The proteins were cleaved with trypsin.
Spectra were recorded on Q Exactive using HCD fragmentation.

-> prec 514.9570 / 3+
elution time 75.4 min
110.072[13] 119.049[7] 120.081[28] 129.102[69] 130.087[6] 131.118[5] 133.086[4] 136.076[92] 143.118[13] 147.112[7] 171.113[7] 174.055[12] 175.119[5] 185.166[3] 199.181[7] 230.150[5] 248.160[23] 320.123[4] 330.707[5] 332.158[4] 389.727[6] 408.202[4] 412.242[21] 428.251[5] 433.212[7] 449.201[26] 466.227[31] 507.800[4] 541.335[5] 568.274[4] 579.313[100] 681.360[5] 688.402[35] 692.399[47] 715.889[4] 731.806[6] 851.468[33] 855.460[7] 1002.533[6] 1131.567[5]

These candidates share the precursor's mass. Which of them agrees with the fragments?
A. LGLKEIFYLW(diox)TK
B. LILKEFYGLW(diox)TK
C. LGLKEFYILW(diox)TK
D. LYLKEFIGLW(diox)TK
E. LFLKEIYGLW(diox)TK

C: LGLKEFYILW(diox)TK. The counts of b and y ions that match are 8 for A, 4 for B, 12 for C, 4 for D and 4 for E.

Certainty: 0.90
Identified fragments:
* 120.081 = imm(F)
* 129.102 = y1-H2O
* 130.087 = y1-NH3
* 136.076 = imm(Y)
* 143.118 = a2
* 147.112 = y1
* 171.113 = b2
* 230.150 = y2-H2O
* 248.160 = y2
* 320.123 = int(W(diox)T)
* 332.158 = int(LW(diox))
* 428.251 = int(GLKE)
* 449.201 = y3-NH3
* 466.227 = y3
* 541.335 = b5
* 568.274 = int(KEFY)
* 579.313 = y4
* 688.402 = b6
* 692.399 = y5
* 851.468 = b7
* 855.460 = y6
* 1002.533 = y7
* 1131.567 = y8